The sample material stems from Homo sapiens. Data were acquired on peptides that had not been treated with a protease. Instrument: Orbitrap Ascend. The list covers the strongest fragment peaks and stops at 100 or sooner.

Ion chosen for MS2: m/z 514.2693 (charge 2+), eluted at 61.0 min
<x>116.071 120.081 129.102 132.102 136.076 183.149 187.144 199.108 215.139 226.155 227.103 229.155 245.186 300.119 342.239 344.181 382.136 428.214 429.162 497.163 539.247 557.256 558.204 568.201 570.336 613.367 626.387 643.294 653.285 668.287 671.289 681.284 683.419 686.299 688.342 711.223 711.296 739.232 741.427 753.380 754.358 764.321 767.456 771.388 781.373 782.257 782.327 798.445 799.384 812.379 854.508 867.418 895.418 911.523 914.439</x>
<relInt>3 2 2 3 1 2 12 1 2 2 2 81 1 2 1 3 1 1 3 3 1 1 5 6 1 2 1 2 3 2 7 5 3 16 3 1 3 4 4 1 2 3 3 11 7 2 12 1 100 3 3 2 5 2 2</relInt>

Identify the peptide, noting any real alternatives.
  KPSDEELPL: 0.99

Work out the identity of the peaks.
132.102 = y1; 226.155 = b2; 229.155 = y2; 300.119 = int PSD; 342.239 = y3; 428.214 = b4; 429.162 = int PSDE; 539.247 = b5-H2O; 557.256 = b5; 558.204 = int PSDEE; 668.287 = b6-H2O; 671.289 = int PSDEEL; 686.299 = b6; 771.388 = a7; 781.373 = b7-H2O; 799.384 = b7
Apparently also in the isolation window: TIDEHDAII (2+, m/z 513.76): 215.139 = b2; 245.186 = y2; 711.296 = b6; 782.327 = b7; 812.379 = y7; 895.418 = b8